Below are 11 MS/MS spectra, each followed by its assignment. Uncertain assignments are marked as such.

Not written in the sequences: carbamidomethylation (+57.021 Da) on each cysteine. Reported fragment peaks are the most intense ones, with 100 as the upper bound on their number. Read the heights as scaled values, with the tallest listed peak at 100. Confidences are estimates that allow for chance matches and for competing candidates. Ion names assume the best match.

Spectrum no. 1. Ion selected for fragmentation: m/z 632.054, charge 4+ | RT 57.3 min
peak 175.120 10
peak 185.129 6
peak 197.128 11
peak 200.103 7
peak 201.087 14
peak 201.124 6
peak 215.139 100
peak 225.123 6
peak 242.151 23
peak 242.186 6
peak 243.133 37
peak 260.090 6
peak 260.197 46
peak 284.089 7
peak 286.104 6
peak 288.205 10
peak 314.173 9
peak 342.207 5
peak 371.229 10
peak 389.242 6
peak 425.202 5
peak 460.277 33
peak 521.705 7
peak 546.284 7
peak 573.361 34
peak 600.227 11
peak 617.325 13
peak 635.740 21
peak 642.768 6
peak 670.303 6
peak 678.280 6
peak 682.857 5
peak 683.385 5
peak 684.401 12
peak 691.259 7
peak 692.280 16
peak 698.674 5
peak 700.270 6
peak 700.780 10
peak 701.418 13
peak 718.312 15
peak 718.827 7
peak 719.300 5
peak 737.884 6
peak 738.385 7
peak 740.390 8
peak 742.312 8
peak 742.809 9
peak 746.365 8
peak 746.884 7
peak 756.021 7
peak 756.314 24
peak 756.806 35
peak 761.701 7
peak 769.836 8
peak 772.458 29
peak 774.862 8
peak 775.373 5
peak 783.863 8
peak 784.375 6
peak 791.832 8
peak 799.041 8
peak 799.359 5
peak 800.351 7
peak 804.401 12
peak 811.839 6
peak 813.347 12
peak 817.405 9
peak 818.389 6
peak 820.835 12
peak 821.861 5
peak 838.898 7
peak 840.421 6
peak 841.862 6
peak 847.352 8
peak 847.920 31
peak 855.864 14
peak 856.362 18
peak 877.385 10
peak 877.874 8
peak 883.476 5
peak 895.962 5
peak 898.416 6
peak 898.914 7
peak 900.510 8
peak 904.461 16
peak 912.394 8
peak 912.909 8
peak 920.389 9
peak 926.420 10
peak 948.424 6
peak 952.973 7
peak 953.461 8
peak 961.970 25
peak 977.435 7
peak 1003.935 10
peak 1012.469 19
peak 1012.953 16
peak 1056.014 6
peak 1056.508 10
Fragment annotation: no assignments
First choice: unknown

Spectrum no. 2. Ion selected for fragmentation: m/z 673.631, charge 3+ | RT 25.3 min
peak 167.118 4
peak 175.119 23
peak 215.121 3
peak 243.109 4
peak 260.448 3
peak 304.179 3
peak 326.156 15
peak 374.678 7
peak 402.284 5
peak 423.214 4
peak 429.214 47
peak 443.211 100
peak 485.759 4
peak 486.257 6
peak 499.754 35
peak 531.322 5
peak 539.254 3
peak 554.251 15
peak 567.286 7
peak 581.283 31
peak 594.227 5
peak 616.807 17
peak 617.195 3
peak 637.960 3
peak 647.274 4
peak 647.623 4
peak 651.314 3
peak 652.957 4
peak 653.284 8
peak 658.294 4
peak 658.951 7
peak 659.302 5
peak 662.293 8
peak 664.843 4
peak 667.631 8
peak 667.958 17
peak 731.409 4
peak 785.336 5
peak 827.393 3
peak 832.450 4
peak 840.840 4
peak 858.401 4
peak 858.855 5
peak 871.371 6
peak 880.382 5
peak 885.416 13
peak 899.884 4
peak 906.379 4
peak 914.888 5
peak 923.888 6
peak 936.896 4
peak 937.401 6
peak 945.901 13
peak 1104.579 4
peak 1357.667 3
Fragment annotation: 175.119 y1, 667.958 precursor-NH3+++, 945.901 y16++, 667.631 precursor-H2O+++, 937.401 y16-NH3++, 871.371 y15-H2O++, 486.257 int. EEVK, 594.227 b10++, 880.382 y15++, 402.284 y3, 531.322 y4, 858.855 b15++, 936.896 y16-H2O++, 731.409 y6, 832.450 y7
First choice: KMEDSVGCLETAEEVKR, carrying a calcium ion in place of two protons (+37.947 Da) at an undetermined site
Est. probability: 90%
From protein: Myosin-9 (MYH9, P35579)
Residues: 1372-1388

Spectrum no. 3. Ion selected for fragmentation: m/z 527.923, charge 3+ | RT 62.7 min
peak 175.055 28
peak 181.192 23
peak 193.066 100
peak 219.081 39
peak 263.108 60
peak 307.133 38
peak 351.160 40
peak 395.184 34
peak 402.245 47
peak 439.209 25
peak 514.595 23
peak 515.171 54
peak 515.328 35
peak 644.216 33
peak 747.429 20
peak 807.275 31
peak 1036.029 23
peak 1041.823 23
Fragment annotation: 515.171 b4, 402.245 y4, 515.328 y5, 644.216 b5, 807.275 b6
First choice: DFLDEYIFLAVGR with an aluminium ion in place of three protons (+23.958 Da) (unlocalised)
Est. probability: 90%

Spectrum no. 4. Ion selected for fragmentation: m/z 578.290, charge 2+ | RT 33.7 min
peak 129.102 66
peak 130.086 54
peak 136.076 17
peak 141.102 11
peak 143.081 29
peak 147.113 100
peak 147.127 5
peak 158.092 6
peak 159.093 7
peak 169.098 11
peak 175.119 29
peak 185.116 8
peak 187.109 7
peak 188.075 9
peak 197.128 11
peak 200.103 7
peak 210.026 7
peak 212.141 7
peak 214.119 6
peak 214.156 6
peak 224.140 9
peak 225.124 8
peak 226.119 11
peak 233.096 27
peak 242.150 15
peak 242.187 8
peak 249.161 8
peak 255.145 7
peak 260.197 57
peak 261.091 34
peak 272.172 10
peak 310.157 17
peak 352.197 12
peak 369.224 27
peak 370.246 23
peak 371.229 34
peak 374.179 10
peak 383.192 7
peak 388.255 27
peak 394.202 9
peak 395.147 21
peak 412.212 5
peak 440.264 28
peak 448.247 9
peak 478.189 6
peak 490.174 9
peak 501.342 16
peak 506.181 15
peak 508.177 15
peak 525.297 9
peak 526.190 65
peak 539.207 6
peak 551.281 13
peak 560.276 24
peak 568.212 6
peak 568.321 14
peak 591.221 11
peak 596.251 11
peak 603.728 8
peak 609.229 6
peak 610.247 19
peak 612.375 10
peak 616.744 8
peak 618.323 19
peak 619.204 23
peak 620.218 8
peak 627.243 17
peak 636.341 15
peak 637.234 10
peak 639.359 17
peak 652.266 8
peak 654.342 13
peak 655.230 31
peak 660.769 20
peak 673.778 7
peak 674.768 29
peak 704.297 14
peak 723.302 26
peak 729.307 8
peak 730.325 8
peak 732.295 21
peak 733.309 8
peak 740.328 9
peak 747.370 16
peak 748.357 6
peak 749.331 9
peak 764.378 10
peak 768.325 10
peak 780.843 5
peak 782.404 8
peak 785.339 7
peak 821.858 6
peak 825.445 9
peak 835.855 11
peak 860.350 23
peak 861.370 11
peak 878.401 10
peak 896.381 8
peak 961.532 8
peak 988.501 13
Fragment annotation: 147.113 y1, 129.102 y1-H2O, 260.197 y2, 130.086 y1-NH3, 371.229 y3-NH3, 261.091 b2, 655.230 b5, 388.255 y3, 233.096 a2, 370.246 y3-H2O, 627.243 a5, 501.342 y4, 636.341 y5-H2O, 654.342 y5, 374.179 b3, 764.378 y6-H2O, 637.234 b5-H2O, 768.325 b6, 448.247 y7++, 740.328 a6, 896.381 b7, 242.187 y2-H2O, 782.404 y6, 383.192 y6-NH3++
First choice: MELQEIQLK with an aluminium ion in place of three protons (+23.958 Da) (unlocalised)
Est. probability: 45%
Other possibilities: MEIQEIQLK and an aluminium ion in place of three protons (+23.958 Da), position not fixed by the fragments [45%]
Leucine and isoleucine cannot be told apart here.

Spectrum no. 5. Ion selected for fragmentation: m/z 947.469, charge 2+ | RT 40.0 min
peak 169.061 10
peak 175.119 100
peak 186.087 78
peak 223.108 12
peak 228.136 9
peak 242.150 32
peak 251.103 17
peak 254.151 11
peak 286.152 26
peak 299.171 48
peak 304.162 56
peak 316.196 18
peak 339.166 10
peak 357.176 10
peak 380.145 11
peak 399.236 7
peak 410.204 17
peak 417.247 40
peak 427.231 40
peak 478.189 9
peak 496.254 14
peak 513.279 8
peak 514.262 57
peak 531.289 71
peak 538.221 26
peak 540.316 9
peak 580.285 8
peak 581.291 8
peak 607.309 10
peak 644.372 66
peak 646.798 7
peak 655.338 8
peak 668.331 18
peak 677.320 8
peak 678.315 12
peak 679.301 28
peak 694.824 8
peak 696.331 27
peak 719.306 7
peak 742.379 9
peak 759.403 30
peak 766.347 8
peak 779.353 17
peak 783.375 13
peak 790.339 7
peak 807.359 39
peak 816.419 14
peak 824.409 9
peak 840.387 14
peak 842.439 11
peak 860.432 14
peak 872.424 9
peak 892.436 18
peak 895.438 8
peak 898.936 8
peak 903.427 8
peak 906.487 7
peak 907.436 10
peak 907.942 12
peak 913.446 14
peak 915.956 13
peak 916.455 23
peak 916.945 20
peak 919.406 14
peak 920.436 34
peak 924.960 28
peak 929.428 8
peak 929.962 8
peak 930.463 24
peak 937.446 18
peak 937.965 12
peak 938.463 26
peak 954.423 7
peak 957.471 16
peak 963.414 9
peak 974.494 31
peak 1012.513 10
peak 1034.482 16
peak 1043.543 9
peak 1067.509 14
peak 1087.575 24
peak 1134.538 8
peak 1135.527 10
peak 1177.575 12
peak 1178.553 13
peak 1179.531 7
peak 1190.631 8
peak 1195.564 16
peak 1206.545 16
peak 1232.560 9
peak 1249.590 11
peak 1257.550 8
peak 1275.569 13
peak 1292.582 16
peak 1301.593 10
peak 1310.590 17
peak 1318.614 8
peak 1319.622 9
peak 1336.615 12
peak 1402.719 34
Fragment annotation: 175.119 y1, 186.087 b2, 531.289 y4, 644.372 y5, 514.262 y4-NH3, 304.162 y2, 299.171 b3, 417.247 y3, 427.231 b4, 807.359 b7, 920.436 b8, 242.150 int. LQ, 974.494 y8, 759.403 y6, 679.301 b6, 286.152 y2-H2O, 938.463 precursor-H2O++, 1087.575 y9, 410.204 b4-NH3, 1034.482 b9, 957.471 y8-NH3, 1336.615 y11-H2O, 842.439 y7-H2O, 169.061 b2-NH3, 357.176 int. NLE, 1135.527 b10, 339.166 int. NLE-H2O, 742.379 y6-NH3, 1232.560 b11-H2O, 228.136 int. NL, 540.316 b5, 903.427 b8-NH3, 513.279 y4-H2O, 399.236 y3-H2O, 790.339 b7-NH3
First choice: ANLQIDQINTDLNLER and an aluminium ion in place of three protons (+23.958 Da), position not fixed by the fragments
Est. probability: 90%
From protein: Myosin-9 (MYH9, P35579)
Residues: 1755-1770

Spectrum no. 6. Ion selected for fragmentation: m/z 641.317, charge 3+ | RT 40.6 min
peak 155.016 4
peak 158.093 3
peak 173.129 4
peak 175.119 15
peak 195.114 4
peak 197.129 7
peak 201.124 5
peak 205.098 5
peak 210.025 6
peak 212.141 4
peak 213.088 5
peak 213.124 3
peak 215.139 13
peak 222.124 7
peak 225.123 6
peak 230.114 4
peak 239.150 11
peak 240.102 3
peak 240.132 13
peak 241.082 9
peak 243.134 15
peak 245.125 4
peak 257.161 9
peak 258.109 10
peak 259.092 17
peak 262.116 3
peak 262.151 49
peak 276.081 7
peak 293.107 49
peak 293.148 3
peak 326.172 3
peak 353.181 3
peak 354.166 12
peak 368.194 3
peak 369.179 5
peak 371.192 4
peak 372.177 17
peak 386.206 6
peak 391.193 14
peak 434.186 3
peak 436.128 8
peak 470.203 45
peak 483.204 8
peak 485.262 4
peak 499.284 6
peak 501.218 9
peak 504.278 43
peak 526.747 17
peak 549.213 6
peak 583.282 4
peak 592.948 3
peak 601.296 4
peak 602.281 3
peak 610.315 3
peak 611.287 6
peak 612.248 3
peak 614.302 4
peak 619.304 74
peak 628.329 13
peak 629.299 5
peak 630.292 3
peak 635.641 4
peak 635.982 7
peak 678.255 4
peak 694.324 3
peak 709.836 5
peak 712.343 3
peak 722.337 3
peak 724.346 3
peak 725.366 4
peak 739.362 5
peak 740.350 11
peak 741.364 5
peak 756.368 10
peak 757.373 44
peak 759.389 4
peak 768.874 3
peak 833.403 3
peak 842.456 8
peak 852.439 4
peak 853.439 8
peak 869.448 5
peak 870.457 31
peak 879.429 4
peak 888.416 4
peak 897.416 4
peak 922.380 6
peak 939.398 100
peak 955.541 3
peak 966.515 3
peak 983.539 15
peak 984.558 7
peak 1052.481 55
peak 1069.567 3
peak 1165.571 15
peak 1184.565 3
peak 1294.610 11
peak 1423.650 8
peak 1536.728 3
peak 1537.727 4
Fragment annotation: no assignments
First choice: none found

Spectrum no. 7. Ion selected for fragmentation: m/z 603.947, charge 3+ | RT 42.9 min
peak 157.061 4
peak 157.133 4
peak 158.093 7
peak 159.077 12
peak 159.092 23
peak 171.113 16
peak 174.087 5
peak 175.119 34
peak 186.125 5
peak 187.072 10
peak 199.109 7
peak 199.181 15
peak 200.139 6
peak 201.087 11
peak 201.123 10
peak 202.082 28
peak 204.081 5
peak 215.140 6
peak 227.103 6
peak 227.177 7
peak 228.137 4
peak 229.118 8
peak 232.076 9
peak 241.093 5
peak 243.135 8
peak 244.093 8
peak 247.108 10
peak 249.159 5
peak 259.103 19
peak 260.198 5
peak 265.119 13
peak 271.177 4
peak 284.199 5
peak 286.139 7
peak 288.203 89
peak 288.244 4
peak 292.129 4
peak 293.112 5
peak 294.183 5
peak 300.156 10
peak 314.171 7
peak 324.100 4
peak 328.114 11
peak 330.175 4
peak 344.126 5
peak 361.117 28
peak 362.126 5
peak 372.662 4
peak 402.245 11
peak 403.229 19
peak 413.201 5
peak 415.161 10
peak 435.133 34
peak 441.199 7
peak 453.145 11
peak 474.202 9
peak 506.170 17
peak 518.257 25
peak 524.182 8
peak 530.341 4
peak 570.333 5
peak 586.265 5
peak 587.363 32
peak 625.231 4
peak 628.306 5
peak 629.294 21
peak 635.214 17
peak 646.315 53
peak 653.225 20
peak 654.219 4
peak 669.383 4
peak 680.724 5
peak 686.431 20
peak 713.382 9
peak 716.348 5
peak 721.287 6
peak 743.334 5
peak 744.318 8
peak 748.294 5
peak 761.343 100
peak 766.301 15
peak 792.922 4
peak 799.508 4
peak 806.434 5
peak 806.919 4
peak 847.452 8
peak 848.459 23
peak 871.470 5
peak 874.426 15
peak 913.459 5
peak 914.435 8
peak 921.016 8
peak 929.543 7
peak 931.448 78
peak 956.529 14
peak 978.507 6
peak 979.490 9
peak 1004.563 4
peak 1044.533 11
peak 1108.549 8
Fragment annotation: 761.343 y6, 288.203 y2, 931.448 y8, 646.315 y5, 175.119 y1, 435.133 b3-H2O, 361.117 int. CAE, 518.257 y4, 629.294 y5-NH3, 653.225 b5, 403.229 y3, 506.170 b4-H2O, 635.214 b5-H2O, 171.113 int. LG, 874.426 y7, 199.181 int. LL-CO, 766.301 b6, 265.119 a2, 1044.533 y9, 201.087 int. AE, 453.145 b3, 201.123 int. LD-CO, 232.076 int. CA, 474.202 int. CAEL, 744.318 y6-NH3, 243.135 int. EL, 524.182 b4, 244.093 int. DQ, 229.118 int. LD, 227.177 int. LL, 314.171 int. AEL, 286.139 int. GLD, 158.093 y1-NH3, 215.140 int. EL-CO, 204.081 int. CA-CO, 284.199 int. LLG, 628.306 y5-H2O, 748.294 b6-H2O, 743.334 y6-H2O, 293.112 b2, 324.100 int. YC, 625.231 a5, 271.177 y2-NH3, 372.662 y6-NH3++
First choice: EYCAELLGLDQDDLR
Est. probability: 99%
Chemical formula: C76H120N20O29S
Intensity explained: 63%
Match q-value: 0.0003
From protein: Unconventional myosin-VI (MYO6, Q9UM54)
Residues: 373-387
Peptide ends: one end was not made by the enzyme

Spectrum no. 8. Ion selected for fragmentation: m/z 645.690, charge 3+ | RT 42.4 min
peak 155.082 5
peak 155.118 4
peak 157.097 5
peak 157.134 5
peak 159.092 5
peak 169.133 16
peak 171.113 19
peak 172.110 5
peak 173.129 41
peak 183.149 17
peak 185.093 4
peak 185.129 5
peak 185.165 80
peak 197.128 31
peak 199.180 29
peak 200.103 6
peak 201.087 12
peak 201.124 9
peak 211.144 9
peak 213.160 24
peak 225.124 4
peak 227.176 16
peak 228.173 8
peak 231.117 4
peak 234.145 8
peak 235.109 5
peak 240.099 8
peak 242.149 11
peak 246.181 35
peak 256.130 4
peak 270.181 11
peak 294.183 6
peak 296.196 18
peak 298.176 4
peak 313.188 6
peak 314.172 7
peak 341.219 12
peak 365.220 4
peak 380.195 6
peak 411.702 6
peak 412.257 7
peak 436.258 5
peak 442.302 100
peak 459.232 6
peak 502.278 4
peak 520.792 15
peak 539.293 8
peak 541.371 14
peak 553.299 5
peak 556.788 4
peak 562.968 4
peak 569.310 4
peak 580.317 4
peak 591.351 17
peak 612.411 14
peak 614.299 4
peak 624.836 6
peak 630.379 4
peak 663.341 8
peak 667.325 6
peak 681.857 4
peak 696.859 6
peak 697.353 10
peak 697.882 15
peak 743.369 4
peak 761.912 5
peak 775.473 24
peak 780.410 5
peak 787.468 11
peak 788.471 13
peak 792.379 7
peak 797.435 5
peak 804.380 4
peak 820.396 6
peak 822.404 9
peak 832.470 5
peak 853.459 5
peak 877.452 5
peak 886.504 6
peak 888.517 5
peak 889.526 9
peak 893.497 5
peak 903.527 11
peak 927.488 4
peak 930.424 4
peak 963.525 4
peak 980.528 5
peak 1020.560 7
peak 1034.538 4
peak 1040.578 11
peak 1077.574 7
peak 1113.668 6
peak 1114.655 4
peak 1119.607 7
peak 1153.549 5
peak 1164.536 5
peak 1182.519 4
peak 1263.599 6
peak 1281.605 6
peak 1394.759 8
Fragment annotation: no assignments
First choice: unassigned

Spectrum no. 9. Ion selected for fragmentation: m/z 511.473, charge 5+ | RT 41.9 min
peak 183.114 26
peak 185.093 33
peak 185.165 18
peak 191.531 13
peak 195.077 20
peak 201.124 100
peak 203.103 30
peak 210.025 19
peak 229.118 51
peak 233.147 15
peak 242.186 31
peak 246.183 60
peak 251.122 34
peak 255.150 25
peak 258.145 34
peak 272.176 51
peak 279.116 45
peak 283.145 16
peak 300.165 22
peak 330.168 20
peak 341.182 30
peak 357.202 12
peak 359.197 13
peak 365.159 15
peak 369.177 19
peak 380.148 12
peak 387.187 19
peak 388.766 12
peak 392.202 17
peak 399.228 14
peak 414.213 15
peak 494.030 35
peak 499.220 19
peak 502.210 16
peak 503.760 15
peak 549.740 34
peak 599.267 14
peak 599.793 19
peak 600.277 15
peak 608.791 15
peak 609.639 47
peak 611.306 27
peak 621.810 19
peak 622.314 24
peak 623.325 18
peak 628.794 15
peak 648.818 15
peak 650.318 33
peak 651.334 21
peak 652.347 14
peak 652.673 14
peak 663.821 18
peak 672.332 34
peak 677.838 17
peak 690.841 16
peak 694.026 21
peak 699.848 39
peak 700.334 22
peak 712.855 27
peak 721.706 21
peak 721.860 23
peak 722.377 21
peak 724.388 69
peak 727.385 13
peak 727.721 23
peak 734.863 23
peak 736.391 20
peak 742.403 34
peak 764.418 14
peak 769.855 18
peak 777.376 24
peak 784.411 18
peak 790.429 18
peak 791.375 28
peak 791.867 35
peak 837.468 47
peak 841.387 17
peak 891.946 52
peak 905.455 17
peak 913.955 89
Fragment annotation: no assignments
First choice: not identified

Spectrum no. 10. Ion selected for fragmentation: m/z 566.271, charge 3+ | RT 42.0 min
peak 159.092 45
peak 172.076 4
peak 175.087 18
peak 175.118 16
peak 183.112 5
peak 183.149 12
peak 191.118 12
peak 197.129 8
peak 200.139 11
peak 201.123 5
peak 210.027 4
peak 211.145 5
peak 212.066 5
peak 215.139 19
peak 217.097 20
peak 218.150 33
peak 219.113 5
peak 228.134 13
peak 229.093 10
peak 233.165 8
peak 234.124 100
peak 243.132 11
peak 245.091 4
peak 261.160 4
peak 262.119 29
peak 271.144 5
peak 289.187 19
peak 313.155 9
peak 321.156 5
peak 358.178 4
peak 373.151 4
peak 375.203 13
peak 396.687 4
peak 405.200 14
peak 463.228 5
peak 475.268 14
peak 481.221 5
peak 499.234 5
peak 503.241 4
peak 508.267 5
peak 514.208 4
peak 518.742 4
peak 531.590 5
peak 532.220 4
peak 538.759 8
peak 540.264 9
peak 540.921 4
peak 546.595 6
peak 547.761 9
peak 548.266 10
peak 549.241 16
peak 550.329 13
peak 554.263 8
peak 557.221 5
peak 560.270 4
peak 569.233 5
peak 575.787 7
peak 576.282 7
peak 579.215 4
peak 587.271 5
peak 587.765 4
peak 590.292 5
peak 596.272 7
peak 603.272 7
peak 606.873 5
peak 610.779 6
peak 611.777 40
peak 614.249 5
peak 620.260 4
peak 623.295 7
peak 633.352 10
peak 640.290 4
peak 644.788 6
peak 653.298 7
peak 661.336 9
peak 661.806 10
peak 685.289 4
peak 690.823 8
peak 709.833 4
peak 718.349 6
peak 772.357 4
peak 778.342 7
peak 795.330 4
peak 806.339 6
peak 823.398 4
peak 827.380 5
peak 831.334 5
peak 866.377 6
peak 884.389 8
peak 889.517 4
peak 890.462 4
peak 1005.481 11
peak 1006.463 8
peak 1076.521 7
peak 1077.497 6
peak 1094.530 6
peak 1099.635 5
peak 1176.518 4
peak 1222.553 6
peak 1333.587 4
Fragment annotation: 234.124 a2, 159.092 immonium W, 218.150 y2, 262.119 b2, 289.187 y3, 475.268 y4, 375.203 b3, 228.134 int. IN, 183.149 int. PL-CO, 200.139 y2-H2O, 661.806 y12++, 229.093 int. NN, 548.266 y10++ isotope, 547.761 y10++, 884.389 y8, 538.759 y10-H2O++, 233.165 int. FI-CO, 653.298 y12-NH3++, 596.272 y11-NH3++, 1076.521 y10-H2O, 718.349 y13++, 1094.530 y10, 1077.497 y10-NH3, 866.377 y8-H2O, 1222.553 b11, 499.234 y9++, 211.145 int. PL, 614.249 y5, 201.123 y2-NH3, 261.160 int. FI, 685.289 y6, 560.270 precursor-H2O+++, 245.091 b2-NH3, 620.260 int. PLAQAD[Cation:Al], 795.330 y7-H2O, 358.178 b3-NH3, 709.833 y13-NH3++
First choice: NFINNPLAQADWAAK with an aluminium ion in place of three protons (+23.958 Da); the site is not settled
Est. probability: 90%
From protein: Myosin-9 (MYH9, P35579)
Residues: 15-29

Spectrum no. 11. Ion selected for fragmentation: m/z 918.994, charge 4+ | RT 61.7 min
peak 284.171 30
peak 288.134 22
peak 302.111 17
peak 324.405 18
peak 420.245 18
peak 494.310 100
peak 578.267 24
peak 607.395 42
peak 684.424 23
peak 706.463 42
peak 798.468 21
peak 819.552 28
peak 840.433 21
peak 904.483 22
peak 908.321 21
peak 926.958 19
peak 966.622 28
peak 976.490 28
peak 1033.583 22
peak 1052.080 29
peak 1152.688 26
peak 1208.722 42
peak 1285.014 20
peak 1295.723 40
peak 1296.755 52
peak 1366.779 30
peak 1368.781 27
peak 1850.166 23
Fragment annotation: 494.310 y4, 1208.722 y12, 607.395 y5, 706.463 y6, 1295.723 y13, 284.171 y2, 1366.779 y14, 966.622 y8, 819.552 y7, 684.424 int. PRFVAI, 288.134 int. TW
First choice: VTWDSSFCAVNPRFVAIIIEASGGGAFLVLPLHK isolated at M+1
Est. probability: 85%
Other possibilities: VTWDSSFCAVN[Deamidated]PRFVAIIIEASGGGAFLVLPLHK [5%]
The 1 Da shift has two readings: isotope or deamidation.
Chemical formula: C171H263N43O45S
Intensity explained: 51%
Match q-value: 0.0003
From protein: Coronin-1C (CORO1C, Q9ULV4)
Residues: 32-65

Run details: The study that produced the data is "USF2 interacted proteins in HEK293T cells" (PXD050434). Taxon: Homo sapiens. Sample details: strain: HEK293T; material: cells; genotype: overexpression of GFP-USF2; treatment: GFP-Trap pull-down (bait GFP-USF2); extract: GFP-Trap eluate. Enzymatic digestion was performed using trypsin. Fragmentation by HCD; spectra measured on Orbitrap Exploris 240.